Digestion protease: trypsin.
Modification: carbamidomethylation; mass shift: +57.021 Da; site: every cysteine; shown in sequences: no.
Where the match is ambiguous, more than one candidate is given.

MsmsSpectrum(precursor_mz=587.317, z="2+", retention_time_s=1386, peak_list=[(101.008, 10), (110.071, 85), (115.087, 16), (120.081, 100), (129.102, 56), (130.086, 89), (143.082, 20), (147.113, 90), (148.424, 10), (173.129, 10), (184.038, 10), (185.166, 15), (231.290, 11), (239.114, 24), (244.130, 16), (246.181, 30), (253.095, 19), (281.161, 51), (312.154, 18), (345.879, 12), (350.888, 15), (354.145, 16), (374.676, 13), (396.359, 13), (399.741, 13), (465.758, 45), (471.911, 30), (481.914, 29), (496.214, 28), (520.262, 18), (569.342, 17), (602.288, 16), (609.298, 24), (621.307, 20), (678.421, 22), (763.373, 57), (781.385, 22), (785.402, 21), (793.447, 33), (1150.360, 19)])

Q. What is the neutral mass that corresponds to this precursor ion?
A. By the relation M = (m/z − 1.00728) × 2, M is 1172.619 Da.

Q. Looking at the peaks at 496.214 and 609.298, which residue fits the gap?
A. Subtraction gives 113.084, which matches the residue mass of leucine or isoleucine (L/I) (113.084).

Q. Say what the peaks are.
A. 147.11 (y1 +K); 246.18 (y2 +V); 678.42 (y6); 793.45 (y7 +D); 465.76 (y8²⁺ +H); 143.08 (b2 +AA); 244.13 (b3 +T); 496.21 (b5 +HD); 609.30 (b6 +L); 781.39 (b8 +TA); 129.10 (y1-H2O); 130.09 (y1-NH3); 763.37 (b8-H2O); 115.09 (a2); 239.11 (internal TH); 253.10 (internal HD); 110.07 (H immonium); 120.08 (F immonium)

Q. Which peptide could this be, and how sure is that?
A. AATHDLTAFVK - confident, 99%

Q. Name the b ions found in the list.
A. b2, b3, b5, b6 and b8.

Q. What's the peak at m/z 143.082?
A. The annotation at m/z 143.082 is b2, which stands for the first 2 residues (AA), charge 1+.